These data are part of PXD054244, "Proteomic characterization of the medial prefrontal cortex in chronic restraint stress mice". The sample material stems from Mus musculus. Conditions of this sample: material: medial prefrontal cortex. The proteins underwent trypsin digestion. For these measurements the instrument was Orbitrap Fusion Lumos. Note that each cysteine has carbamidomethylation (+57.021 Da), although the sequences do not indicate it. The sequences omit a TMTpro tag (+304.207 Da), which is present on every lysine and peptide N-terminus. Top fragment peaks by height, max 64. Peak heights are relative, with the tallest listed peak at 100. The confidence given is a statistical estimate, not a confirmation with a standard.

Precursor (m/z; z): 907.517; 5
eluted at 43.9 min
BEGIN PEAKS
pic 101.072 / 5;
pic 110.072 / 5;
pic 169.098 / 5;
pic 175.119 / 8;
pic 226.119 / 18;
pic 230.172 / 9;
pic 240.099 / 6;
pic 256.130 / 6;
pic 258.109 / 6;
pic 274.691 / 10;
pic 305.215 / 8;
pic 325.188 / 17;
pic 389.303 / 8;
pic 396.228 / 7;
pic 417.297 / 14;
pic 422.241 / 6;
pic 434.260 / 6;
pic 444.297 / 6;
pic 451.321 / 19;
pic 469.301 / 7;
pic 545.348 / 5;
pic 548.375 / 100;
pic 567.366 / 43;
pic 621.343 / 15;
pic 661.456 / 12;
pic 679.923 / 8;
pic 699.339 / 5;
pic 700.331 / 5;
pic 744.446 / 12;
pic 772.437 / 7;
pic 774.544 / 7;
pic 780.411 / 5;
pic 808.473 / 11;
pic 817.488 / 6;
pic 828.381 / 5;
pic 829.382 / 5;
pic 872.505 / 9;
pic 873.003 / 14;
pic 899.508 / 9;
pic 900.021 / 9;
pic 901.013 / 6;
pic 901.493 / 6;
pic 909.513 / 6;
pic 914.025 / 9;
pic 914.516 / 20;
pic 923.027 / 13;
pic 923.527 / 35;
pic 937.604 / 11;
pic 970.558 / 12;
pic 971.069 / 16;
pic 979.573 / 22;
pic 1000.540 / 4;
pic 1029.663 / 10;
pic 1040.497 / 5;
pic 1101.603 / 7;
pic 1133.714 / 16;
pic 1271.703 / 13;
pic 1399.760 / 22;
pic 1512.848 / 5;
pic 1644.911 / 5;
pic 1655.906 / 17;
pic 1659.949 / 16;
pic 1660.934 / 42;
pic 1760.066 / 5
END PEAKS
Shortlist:
1. EAKPVPQEQQTLPSVSAEQEVPQPVQAPASLLPK, probability 90%
Intensity explained: 62%
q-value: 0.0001
Source protein: Uncharacterized protein C1orf198 homolog (Q8C3W1)
Location: 239-272
Organism: Mus musculus
Precursor neutral mass: 4532.549 Da
Stretches of unproven order: A2-K3, P4-V5, P6-Q7, P13-A27, P28-S30
Explained peaks:
548.375,y2
567.366,b5 2+
979.573,b12 2+
914.516,b11-NH3 2+
451.321,y1
226.119,int PQ
325.188,int VPQ
971.069,b12-NH3 2+
1133.714,b5
621.343,int PQPVQA
873.003,b10 2+ M+1
923.027,b11 2+
970.558,b12-H2O 2+
661.456,y3
744.446,b8 2+
808.473,b9 2+
937.604,b3
274.691,y2 2+
1029.663,y7
872.505,b10 2+
914.025,b11-H2O 2+
679.923,b7 2+
305.215,cleaved tag
469.301,b3 2+
396.228,int PVQA
774.544,y4
258.109,int QE
434.260,b1
240.099,int QE-H2O
256.130,int PAS
422.241,int PVPQ
169.098,int AP
1644.911,b25-NH3 2+
101.072,immonium Q